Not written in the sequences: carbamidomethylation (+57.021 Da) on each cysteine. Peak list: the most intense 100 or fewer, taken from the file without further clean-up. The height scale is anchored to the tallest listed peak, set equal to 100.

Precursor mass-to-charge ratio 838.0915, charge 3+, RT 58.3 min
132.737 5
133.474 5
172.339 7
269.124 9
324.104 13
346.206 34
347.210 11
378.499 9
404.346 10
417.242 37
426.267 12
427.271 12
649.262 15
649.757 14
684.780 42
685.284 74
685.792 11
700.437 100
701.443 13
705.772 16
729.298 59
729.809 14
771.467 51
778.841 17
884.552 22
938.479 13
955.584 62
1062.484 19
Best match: YCTFNDDIQGTAAVALAGLLAAQK at M+1
Confidence: highly likely, 90%
Species: Homo sapiens
Neutral mass: 2511.253 Da (M+1 peak)
Order not shown by the fragments: Y1-V14, G18-L20, A22-K24
Peak assignments: 346.206 = y3 | 347.210 = y3 M+1 | 417.242 = y4 | 700.437 = y7 | 701.443 = y7 M+1 | 771.467 = y8 | 884.552 = y9 | 955.584 = y10

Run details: Species of origin: Homo sapiens. Proteolysis: trypsin. Fragment ions were generated by HCD.